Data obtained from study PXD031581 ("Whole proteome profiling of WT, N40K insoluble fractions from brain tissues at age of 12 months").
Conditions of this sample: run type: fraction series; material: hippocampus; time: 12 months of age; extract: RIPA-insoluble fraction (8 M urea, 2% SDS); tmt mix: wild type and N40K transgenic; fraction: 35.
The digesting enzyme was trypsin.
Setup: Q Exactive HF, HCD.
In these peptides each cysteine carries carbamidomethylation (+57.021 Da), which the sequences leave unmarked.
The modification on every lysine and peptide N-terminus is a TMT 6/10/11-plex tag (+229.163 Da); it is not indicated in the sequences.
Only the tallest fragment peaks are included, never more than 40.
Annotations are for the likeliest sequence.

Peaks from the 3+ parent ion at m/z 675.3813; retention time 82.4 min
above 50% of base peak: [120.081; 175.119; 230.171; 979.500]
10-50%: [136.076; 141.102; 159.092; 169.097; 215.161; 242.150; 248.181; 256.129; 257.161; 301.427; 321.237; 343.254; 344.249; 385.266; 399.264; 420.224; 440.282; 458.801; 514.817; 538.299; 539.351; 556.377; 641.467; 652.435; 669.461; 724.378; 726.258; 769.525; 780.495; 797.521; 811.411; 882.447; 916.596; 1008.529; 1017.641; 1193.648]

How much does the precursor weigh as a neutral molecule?
Computed: 2023.122 Da. Method: (m/z − 1.00728) × 3.

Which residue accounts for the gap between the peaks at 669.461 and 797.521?
The residue matching the gap of 128.060 is glutamine (Q), residue mass 128.059.

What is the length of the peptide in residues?
The peptide is 15 residues long.

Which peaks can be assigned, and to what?
ion	m/z
immonium F	120.08
immonium Y	136.08
internal-PA-CO	141.10
immonium W	159.09
internal-PA	169.10
y1	175.12
intact tag	230.17
internal-LQ	242.15
internal-PAS	256.13
y2-NH3	257.16
b5(2+)	399.26
y3-NH3	420.22
b2-NH3	440.28
y4	538.30
b3-NH3	539.35
b3	556.38
a4	641.47
b4-NH3	652.44
b4	669.46
y5	724.38
a5	769.53
b5-NH3	780.50
b5	797.52
y6	811.41
y7	882.45
y8	979.50

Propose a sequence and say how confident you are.
RAVLQFTPASWTYVR - very high

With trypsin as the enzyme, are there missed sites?
1, on the C-terminal side of R1.

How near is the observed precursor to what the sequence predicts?
The mass error is +0.7 ppm, as the calculated m/z is 675.3808.

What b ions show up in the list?
b3, b4 and b5.